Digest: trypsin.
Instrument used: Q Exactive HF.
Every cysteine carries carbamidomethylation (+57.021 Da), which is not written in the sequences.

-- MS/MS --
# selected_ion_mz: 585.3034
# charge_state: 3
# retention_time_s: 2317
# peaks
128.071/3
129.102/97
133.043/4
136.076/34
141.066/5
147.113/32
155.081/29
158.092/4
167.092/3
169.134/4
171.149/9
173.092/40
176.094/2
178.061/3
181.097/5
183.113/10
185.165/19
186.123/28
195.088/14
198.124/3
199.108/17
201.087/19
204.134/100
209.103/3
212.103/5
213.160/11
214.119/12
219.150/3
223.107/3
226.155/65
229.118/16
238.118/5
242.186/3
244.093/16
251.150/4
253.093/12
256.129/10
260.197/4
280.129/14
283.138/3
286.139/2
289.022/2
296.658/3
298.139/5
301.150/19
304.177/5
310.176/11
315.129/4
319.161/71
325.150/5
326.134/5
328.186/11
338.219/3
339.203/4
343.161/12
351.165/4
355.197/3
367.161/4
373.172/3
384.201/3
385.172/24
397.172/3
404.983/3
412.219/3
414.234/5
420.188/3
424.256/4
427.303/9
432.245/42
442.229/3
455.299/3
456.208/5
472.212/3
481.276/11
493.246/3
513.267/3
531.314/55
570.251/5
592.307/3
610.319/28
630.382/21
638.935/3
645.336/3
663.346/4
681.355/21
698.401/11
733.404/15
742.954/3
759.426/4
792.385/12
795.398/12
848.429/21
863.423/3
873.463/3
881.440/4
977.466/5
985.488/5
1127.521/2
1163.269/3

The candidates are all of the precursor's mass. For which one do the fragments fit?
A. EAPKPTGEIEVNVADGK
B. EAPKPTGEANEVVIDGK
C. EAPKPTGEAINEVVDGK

Candidate B.

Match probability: 99%
Marked peaks: y1-H2O (129.10); y1 (147.11); a2 (173.09); int. PT-H2O (181.10); int. VI-CO (185.17); y2-H2O (186.12); int. PT (199.11); b2 (201.09); y2 (204.13); int. VI (213.16); int. PK (226.16); int. EV (229.12); int. PTG-H2O (238.12); int. NE (244.09); int. PTG (256.13); b3-H2O (280.13); int. IDG (286.14); b3 (298.14); y3-H2O (301.15); int. EVV-H2O (310.18); int. EAN (315.13); y3 (319.16); int. NEV-H2O (325.15); int. EVV (328.19); int. NEV (343.16); int. PTGE (385.17); y4-H2O (414.23); int. PKPT (424.26); y4 (432.25); int. NEVV (442.23); int. PTGEA (456.21); int. PKPTG (481.28); y5 (531.31); int. PTGEAN (570.25); int. PKPTGE (610.32); y6 (630.38); b7-H2O (663.35); b7 (681.36); y7 (759.43); b8-H2O (792.39); b16-H2O(2+) (795.40); b9-H2O (863.42); y8 (873.46); b9 (881.44); b10-H2O (977.47)